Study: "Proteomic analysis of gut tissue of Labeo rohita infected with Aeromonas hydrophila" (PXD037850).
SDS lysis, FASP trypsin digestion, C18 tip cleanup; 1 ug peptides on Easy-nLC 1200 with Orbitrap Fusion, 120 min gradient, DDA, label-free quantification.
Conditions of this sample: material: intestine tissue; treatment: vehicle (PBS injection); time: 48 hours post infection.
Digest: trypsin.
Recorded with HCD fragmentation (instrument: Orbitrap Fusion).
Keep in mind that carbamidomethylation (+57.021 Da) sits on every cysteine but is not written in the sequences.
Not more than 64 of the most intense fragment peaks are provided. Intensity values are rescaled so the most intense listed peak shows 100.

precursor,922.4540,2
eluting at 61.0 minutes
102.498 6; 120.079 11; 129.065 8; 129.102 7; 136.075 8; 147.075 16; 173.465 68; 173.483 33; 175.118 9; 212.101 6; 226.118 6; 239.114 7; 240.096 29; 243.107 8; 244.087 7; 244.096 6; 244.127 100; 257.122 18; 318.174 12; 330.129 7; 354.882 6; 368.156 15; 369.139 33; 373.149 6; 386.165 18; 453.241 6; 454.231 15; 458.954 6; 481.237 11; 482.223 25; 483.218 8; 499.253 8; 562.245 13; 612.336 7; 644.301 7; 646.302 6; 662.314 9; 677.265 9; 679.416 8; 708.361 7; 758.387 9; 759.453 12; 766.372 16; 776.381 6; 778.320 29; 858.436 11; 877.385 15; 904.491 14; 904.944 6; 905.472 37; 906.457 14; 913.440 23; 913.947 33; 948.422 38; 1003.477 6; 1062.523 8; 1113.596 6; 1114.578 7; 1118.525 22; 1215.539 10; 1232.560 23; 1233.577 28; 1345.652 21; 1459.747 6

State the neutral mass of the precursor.
First m/z − 1.00728, then × 2: 1842.893 Da.

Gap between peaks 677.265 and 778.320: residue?
Gap 101.055: threonine (T), residue mass 101.048.

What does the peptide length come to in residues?
17 residues in total.

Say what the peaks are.
y3	318.174
y5	562.245
y6	677.265
y7	778.320
y8	877.385
y9	948.422
y11	1118.525
y12	1232.560
y13	1345.652
y16++	858.436
b2	257.122
b3	386.165
b4	499.253
b5	612.336
y1-H2O	129.102
y2-NH3	244.127
y12-NH3	1215.539
b2-H2O	239.114
b2-NH3	240.096
b3-H2O	368.156
b3-NH3	369.139
b4-H2O	481.237
b4-NH3	482.223
b6-H2O	708.361
b7-NH3	766.372
precursor-H2O++	913.440
precursor-NH3++	913.947

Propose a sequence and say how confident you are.
QQEILNGIAVTDEDGNK, 99%

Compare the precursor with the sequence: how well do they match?
The expected m/z is 922.4552, making the error -1.3 ppm.

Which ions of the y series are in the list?
y3, y5, y6, y7, y8, y9, y11, y12, y13 and y16.

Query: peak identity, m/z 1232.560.
m/z 1232.560 is due to y12, that is, the last 12 residues (NGIAVTDEDGNK), charge 1+.